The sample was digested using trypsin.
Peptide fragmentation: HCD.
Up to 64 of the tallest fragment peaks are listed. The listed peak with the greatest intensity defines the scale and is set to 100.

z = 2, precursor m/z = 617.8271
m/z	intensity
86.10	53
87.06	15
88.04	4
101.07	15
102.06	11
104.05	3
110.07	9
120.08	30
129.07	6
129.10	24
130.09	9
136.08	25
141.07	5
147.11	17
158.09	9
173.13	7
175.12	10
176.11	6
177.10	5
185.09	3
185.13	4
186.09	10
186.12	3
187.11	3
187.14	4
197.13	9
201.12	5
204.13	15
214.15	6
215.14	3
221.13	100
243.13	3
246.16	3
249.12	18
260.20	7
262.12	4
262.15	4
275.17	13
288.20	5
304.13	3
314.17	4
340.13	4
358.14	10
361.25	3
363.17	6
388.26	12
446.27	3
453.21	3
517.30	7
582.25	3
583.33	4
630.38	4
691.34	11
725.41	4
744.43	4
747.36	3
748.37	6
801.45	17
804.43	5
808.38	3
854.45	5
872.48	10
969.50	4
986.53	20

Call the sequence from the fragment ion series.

The 2+ precursor ion, m/z 617.8271, has neutral mass 1233.640 Da.

We read the y series from the C-terminus, starting from water plus a proton (19.018):
y1 147.11: +128.09 = K
y2 204.13: +57.02 = G
y3 275.17: +71.04 = A
y4 388.26: +113.09 = L/I
y5 517.30: +129.04 = E
y6 630.38: +113.08 = L/I
y7 744.43: +114.05 = N
y8 801.45: +57.02 = G
y9 872.48: +71.03 = A
y10 986.53: +114.05 = N
Delta (MH+ - last y): 248.12 = possibly F + T

b fragments, read from the N-terminus, starting with one proton (1.007):
b2 249.12: +248.11 = possibly F + T
b3 363.17: +114.05 = N

From these steps alone: (248.11 Da)NAGNLELAGK. L is written for L/I.

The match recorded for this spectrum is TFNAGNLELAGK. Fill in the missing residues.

Gap 248.11 -> TF (248.116)
Calculated mass 1233.635 Da; observed 1233.640 Da.

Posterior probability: 99%
Labelled peaks: 86.10 immonium L/I, 87.06 immonium N, 101.07 internal AG-CO, 102.06 immonium E, 120.08 immonium F, 129.07 internal AG, 129.10 y1-H2O+, 130.09 y1-NH3+, 147.11 y1+, 158.09 internal NA-CO, 185.13 internal LA, 186.09 internal NA, 186.12 y2-H2O+, 187.11 y2-NH3+, 204.13 y2+, 215.14 internal LE-CO, 221.13 a2+, 243.13 internal LE, 249.12 b2+, 262.12 internal FN, 275.17 y3+, 314.17 internal ELA, 363.17 b3+, 388.26 y4+, 517.30 y5+, 630.38 y6+, 744.43 y7+, 801.45 y8+, 872.48 y9+, 969.50 y10-NH3+, 986.53 y10+